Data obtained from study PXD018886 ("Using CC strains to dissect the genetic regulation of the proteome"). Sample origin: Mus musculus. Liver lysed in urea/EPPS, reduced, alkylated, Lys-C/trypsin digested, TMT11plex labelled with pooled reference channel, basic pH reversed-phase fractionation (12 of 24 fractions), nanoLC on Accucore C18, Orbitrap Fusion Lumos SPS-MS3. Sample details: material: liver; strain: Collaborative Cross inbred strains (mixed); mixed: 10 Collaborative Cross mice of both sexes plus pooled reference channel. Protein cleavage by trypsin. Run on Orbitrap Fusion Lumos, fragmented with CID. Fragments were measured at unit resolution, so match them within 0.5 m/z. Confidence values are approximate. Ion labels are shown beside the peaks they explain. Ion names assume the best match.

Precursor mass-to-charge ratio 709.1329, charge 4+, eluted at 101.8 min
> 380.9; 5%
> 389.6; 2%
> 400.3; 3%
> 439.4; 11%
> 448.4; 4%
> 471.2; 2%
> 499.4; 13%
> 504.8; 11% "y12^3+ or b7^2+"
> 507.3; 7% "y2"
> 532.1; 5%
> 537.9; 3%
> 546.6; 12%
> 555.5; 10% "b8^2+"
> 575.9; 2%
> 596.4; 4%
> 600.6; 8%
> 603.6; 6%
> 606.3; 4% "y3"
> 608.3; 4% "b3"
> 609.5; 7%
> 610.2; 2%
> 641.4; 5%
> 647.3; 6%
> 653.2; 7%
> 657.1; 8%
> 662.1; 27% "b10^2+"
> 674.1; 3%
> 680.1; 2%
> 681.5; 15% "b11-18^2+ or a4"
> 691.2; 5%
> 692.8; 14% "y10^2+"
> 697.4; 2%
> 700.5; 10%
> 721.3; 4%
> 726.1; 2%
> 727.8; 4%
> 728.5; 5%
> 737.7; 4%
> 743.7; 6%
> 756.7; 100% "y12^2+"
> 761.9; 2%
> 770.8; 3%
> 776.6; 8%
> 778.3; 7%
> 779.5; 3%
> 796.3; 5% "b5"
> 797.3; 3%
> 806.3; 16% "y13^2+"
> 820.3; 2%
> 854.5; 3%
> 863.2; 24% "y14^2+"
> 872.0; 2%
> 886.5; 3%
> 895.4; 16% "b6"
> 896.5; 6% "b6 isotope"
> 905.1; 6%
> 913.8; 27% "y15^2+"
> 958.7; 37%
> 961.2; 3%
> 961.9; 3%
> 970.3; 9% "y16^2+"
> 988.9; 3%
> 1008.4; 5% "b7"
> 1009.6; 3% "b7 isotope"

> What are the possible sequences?
* [+229.1629]-TNYTSVLTNVGAALHGFHDVMK[+229.1629] | firm

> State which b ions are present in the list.
b3, b5, b6, b7, b8 and b10.

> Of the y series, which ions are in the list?
y2, y3, y10, y12, y13, y14, y15 and y16.

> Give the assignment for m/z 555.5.
m/z 555.5, ion b8^2+, the first 8 residues (TNYTSVLT), charge 2+.